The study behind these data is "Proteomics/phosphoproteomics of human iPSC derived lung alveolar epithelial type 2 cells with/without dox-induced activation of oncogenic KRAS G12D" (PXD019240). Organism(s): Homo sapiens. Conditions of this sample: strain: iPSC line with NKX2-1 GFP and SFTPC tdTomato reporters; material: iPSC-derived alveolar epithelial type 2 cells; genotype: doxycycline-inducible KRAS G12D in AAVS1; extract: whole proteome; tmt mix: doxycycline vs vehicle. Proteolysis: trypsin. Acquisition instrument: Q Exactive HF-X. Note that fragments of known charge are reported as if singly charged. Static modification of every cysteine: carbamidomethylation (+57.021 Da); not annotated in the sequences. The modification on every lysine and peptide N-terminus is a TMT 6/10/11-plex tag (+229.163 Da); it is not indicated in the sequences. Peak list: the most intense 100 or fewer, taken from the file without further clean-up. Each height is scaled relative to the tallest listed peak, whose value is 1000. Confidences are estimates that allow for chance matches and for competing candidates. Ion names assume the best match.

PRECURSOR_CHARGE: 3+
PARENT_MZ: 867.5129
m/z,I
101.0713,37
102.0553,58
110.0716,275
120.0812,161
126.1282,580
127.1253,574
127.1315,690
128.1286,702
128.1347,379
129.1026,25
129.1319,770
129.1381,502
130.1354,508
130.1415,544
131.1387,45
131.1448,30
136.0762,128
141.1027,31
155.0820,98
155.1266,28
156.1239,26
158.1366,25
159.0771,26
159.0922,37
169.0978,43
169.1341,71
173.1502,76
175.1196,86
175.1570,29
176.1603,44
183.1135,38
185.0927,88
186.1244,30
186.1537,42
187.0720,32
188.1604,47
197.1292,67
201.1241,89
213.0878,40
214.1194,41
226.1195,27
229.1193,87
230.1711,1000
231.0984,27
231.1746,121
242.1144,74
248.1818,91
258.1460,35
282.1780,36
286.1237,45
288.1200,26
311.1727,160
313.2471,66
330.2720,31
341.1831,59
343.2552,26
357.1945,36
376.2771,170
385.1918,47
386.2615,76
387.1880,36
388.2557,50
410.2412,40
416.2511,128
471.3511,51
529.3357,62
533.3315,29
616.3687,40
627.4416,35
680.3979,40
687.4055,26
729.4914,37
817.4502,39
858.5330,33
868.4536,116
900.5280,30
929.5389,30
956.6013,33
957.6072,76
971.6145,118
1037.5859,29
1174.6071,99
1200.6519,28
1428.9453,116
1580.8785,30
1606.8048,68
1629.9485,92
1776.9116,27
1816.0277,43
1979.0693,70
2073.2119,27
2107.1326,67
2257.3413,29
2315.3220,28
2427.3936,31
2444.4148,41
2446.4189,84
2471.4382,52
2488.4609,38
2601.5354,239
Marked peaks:
| m/z | ion |
|---|---|
| 971.6145 | y(7) |
| 416.2511 | b(1) +W |
| 529.3357 | b(2) +L |
| 616.3687 | b(3) +S |
| 687.4055 | b(4) +A |
| 929.5389 | b(6) +EI |
| 229.1193 | y(2)-NH3 |
| 388.2557 | a(1) |
| 102.0553 | E immonium |
| 159.0922 | W immonium |
| 230.1711 | cleaved tag |
| 126.1282 | reporter |
| 127.1253 | reporter |
| 127.1315 | reporter |
| 128.1286 | reporter |
| 128.1347 | reporter |
| 129.1319 | reporter |
| 129.1381 | reporter |
| 130.1354 | reporter |
| 130.1415 | reporter |
| 131.1387 | reporter |
| 131.1448 | reporter |
| 231.1746 | cleaved tag 13C |
Sequence: WLSAEIEDVKPAKTVNI (90%)
Precursor error: -1.0 ppm
Intensity explained: 61%
Bonds covered: 6 of 16
Protein's organism: Homo sapiens
Precursor neutral mass: 2599.517 Da
Residues the ladder does not order: E5-I6, E7-K10, P11-I17